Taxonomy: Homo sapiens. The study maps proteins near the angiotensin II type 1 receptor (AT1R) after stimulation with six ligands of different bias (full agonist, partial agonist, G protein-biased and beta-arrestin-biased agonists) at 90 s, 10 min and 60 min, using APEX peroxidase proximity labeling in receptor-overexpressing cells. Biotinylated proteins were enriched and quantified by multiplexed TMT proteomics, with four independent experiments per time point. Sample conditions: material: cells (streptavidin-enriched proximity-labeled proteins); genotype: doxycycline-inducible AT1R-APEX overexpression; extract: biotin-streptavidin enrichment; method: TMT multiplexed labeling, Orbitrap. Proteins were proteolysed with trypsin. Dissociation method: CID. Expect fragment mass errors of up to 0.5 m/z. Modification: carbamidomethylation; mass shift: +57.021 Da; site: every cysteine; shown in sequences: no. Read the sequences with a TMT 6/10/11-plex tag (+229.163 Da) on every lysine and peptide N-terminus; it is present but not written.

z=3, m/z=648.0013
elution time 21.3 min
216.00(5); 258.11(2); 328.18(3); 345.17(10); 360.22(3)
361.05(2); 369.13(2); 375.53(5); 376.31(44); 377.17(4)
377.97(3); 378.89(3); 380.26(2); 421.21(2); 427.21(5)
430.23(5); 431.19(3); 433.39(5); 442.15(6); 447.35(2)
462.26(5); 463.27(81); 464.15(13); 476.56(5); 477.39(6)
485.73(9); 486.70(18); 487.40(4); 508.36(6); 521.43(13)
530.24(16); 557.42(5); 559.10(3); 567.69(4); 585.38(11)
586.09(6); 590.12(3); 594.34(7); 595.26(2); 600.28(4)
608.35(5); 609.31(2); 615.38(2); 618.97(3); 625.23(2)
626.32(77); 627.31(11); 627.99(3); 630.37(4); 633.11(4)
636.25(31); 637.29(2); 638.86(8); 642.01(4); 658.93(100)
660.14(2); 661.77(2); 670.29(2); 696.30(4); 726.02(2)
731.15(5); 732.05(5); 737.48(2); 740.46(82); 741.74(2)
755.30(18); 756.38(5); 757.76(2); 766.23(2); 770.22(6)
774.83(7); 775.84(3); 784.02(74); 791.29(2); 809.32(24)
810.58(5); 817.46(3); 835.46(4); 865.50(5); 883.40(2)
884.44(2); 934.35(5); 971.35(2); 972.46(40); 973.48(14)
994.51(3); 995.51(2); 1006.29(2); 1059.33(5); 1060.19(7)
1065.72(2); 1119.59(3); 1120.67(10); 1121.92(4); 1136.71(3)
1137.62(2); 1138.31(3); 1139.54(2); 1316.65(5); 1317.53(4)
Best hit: YESSLYSQEYSK
Match confidence: 0.99
Not ruled out: n/a
Error: +2.4 ppm
Matched intensity: 68%
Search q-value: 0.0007
Taxon: Homo sapiens
Precursor neutral mass: 1940.982 Da
Order not fixed by the main ion series: Y1-S4
Fragment ions: 658.93 [b9 2+] | 740.46 [b10 2+] | 463.27 [y2] | 626.32 [y3] | 784.02 [b11 2+] | 376.31 [y1] | 972.46 [b6] | 809.32 [b5] | 486.70 [b6 2+] | 755.30 [y4] | 530.24 [b7 2+] | 973.48 [b6 isotope] | 521.43 [b7-H2O 2+] | 464.15 [y2 isotope] | 627.31 [y3 isotope] | 585.38 [b8-H2O 2+] | 485.73 [y6 2+] | 594.34 [b8 2+] | 608.35 [y3-H2O] | 756.38 [y4 isotope] | 377.17 [y1 isotope] | 696.30 [b4] | 883.40 [y5]